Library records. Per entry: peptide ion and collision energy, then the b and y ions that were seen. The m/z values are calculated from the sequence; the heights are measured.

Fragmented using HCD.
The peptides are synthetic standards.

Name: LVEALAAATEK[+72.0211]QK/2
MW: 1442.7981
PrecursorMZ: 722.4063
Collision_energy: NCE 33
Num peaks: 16
147.113 38 y1
213.160 71 b2
275.171 8 y2
342.202 31 b3
413.239 31 b4
475.287 31 y3
516.290 5 y9 2+
526.324 6 b5
604.330 20 y4
705.378 33 y5
776.415 47 y6
847.452 100 y7
918.489 95 y8
1031.573 40 y9
1102.610 28 y10
1231.653 36 y11

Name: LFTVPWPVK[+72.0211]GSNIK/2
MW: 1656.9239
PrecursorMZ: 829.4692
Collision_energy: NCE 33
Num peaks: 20
147.113 3 y1
260.197 1 y2
261.160 37 b2
362.207 36 b3
374.240 1 y3
457.769 9 y8 2+
461.272 3 y4
461.276 3 b4
518.293 12 y5
550.809 3 y9 2+
599.335 6 y10 2+
599.337 6 b10 2+
718.409 18 y6
817.478 3 y7
914.531 88 y8
1100.610 10 y9
1197.663 100 y10
1197.667 100 b10
1296.731 3 y11
1397.779 4 y12

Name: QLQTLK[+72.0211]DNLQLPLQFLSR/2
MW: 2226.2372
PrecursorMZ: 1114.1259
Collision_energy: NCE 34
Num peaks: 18
175.119 24 y1
242.150 13 b2
262.151 13 y2
370.208 13 b3
375.235 13 y3
471.256 7 b4
522.303 19 y4
650.362 9 y5
763.446 4 y6
860.499 100 y7
973.583 34 y8
1101.641 28 y9
1214.726 16 y10
1328.769 31 y11
1443.795 48 y12
1643.911 37 y13
1756.996 11 y14
1858.043 11 y15

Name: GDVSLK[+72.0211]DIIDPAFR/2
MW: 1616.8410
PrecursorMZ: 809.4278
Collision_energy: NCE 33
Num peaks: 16
173.056 3 b2
175.119 17 y1
272.124 6 b3
322.187 3 y2
359.156 7 b4
472.240 3 b5
490.277 100 y4
605.304 11 y5
672.356 2 b6
718.388 13 y6
787.383 2 b7
831.472 11 y7
946.499 29 y8
1146.615 21 y9
1259.699 6 y10
1346.731 5 y11

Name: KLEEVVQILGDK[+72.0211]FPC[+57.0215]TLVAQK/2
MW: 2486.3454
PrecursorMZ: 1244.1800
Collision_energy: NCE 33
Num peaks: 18
147.113 17 y1
242.186 11 b2
275.171 21 y2
346.208 67 y3
371.229 14 b3
445.277 39 y4
500.271 18 b4
558.361 19 y5
599.340 53 b5
659.409 14 y6
698.408 33 b6
774.908 7 y13 2+
826.467 39 b7
939.551 42 b8
945.014 100 y16 2+
1052.635 22 b9
1224.683 10 b11
1571.868 10 b13

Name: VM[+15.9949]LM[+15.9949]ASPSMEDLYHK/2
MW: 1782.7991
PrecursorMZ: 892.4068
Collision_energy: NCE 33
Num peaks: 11
147.113 43 y1
247.111 100 b2
284.172 48 y2
360.195 44 b3
447.235 22 y3
507.231 19 b4
560.319 24 y4
935.429 13 y7
1119.514 84 y9
1206.546 24 y10
1277.583 41 y11

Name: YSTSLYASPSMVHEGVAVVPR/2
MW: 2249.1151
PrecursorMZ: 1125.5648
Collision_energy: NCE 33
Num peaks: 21
175.119 12 y1
251.103 6 b2
272.172 21 y2
371.240 8 y3
541.346 11 y5
552.266 8 b5
689.369 9 y13 2+
697.436 19 y7
732.885 8 y14 2+
826.478 12 y8
849.935 7 y16 2+
949.993 5 y18 2+
963.537 21 y9
1062.605 13 y10
1193.646 8 y11
1280.678 7 y12
1377.731 100 y13
1464.763 57 y14
1535.800 48 y15
1698.863 26 y16
1811.947 6 y17